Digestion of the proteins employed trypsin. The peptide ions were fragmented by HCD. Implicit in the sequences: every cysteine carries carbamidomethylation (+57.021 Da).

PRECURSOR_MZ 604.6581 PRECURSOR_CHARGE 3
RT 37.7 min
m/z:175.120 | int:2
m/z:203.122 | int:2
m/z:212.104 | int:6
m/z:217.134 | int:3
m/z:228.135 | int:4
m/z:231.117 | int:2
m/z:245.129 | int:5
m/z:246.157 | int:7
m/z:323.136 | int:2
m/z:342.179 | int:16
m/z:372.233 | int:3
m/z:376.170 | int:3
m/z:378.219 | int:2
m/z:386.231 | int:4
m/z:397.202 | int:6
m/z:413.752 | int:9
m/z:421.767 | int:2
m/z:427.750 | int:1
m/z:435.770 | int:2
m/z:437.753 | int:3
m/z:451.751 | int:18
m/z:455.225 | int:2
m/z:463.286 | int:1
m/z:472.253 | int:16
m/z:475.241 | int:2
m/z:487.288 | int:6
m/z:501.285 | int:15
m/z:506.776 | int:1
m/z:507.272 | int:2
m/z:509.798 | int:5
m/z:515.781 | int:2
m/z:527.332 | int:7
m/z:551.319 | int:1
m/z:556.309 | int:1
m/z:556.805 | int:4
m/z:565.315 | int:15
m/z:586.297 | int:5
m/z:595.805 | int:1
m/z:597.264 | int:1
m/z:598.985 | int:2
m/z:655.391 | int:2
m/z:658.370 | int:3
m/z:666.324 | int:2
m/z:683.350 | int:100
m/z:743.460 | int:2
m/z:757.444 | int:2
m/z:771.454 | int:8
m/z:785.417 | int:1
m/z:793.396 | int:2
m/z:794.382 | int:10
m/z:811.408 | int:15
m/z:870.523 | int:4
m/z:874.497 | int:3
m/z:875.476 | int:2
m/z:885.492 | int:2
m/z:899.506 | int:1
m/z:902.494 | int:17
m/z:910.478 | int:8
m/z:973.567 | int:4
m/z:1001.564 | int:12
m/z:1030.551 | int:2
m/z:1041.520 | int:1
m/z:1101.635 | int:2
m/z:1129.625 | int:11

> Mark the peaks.
y1 (175.12) | y2 (246.16) | y4 (472.25) | y5 (586.30) | y6 (683.35) | y6++ (342.18) | y7 (811.41) | y8 (910.48) | y9 (1041.52) | b4 (527.33) | b6 (771.45) | b6++ (386.23) | b7 (902.49) | b7++ (451.75) | b8 (1001.56) | b8++ (501.29) | b9 (1129.63) | b9++ (565.32) | y4-NH3 (455.23) | y6-NH3 (666.32) | y7-H2O (793.40) | y7-NH3 (794.38) | y7-H2O++ (397.20) | b9-H2O++ (556.31) | b9-NH3++ (556.81) | a6 (743.46) | a7 (874.50) | a8 (973.57) | a9 (1101.64) | precursor-NH3+++ (598.99) | int. MV-CO (203.12) | int. PN (212.10) | int. PF-CO (217.13) | int. VQ (228.14) | int. MV (231.12) | int. PF (245.13) | int. PFM (376.17) | int. PFMV (475.24)

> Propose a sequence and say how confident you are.
1) KRLEPFMVQPNPEAR, probability 99%

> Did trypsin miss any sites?
The sequence shows 2: after K1 and R2.